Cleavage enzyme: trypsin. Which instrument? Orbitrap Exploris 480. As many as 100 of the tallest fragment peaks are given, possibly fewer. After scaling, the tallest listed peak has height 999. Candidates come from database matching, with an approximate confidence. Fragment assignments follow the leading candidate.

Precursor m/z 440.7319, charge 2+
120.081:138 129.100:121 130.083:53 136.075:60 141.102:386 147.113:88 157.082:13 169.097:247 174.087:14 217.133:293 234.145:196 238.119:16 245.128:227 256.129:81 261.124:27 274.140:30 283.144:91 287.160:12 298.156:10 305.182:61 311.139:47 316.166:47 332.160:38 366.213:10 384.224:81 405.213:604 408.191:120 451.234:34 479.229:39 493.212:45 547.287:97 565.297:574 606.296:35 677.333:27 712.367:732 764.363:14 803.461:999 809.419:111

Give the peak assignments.
y1 147.113
y2 234.145
y3 305.182
y5 565.297
y6 712.367
y7 809.419
y7++ 405.213
b2 169.097
b3 316.166
b4 479.229
y4-H2O 384.224
y5-H2O 547.287
b3-H2O 298.156
a2 141.102
a4 451.234
PF-CO internal 217.133
PAS-H2O internal 238.119
PF internal 245.128
PAS internal 256.129
YP internal 261.124
FY-CO internal 283.144
FY internal 311.139
YPA internal 332.160
PFY internal 408.191
imm. F 120.081
imm. Y 136.075

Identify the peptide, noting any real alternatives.
#1 APFYPASK (0.99)